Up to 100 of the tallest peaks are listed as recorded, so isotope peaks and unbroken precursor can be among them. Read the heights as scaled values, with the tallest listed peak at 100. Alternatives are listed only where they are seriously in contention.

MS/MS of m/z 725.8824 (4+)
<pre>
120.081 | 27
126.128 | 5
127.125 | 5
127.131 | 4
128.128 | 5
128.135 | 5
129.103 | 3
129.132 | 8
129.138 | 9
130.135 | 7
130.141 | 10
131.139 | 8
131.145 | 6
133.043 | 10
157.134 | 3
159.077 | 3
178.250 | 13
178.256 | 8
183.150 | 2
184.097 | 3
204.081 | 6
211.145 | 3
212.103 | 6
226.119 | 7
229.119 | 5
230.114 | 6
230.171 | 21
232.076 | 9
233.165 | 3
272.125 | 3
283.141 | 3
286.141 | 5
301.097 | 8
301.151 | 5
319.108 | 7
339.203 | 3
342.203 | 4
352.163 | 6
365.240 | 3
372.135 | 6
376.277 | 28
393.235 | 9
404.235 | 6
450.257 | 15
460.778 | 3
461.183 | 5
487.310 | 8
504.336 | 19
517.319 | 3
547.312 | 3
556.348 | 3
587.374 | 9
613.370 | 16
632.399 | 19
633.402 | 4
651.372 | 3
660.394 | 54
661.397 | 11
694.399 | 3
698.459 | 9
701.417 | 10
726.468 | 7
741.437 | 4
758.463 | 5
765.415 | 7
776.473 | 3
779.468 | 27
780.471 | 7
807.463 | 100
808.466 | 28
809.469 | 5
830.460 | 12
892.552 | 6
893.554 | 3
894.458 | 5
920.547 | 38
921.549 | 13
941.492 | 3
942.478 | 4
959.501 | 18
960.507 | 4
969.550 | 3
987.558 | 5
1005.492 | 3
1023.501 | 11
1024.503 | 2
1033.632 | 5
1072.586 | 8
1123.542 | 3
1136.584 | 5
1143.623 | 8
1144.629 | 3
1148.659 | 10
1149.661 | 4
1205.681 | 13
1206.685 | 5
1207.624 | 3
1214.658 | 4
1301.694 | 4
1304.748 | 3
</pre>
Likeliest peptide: (+229.16)-YGPLFILDGVC(+57.02)ASAAIEENM(+15.99)QK(+229.16)
Posterior probability: 99%
Runners-up: nothing close
Precursor mass error: +4.8 ppm
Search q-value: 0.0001
Taxon: Desulfitobacterium hafniense
Observed mass: 2899.500 Da
Peak assignments:
376.277,y1
504.336,y2
651.372,y3
765.415,y4
894.458,y5
1023.501,y6
1136.584,y7
1207.624,y8
393.235,b1
450.257,b2
547.312,b3
660.394,b4
807.463,b5
920.547,b6
1033.632,b7
1148.659,b8
1205.681,b9
1304.748,b10
487.310,y2-17
587.374,y3-64
701.417,y4-64
830.460,y5-64
959.501,y6-64
1005.492,y6-18
1072.586,y7-64
1143.623,y8-64
1214.658,y9-64
1301.694,y10-64
365.240,a1
632.399,a4
779.468,a5
892.552,a6
159.077,int AS
183.150,int PL-28
204.081,int C(+57.02)A-28
211.145,int PL
212.103,int ASA-18
229.119,int LD
230.114,int ASA
232.076,int C(+57.02)A
272.125,int DGV
286.141,int LDG
301.097,int C(+57.02)AS-18
301.151,int ASAA
319.108,int C(+57.02)AS
342.203,int ILD
120.081,imm(F)
133.043,imm(C(cam))
230.171,whole tag
126.128,reporter ion
127.125,reporter ion
127.131,reporter ion
128.128,reporter ion
128.135,reporter ion
129.132,reporter ion
129.138,reporter ion
130.135,reporter ion
130.141,reporter ion
131.139,reporter ion
131.145,reporter ion
633.402,a4 isotope
661.397,b4 isotope
780.471,a5 isotope
808.466,b5 isotope
809.469,b5 2nd isotope
893.554,a6 isotope
921.549,b6 isotope
960.507,y6-64 isotope
1024.503,y6 isotope
1144.629,y8-64 isotope
1149.661,b8 isotope
1206.685,b9 isotope

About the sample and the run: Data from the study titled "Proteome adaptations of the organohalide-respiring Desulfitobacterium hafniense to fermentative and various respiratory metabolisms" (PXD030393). Species sampled: Desulfitobacterium hafniense DCB-2. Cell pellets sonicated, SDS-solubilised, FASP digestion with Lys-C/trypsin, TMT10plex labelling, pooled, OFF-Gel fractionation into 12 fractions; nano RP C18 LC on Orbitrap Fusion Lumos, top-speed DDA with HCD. The sample: strain: DCB-2; material: cells; extract: OFF-Gel peptide fraction; fraction: 01. Protein digestion was performed with trypsin. The fragmentation method was HCD, and the measurements were made on Orbitrap Fusion Lumos.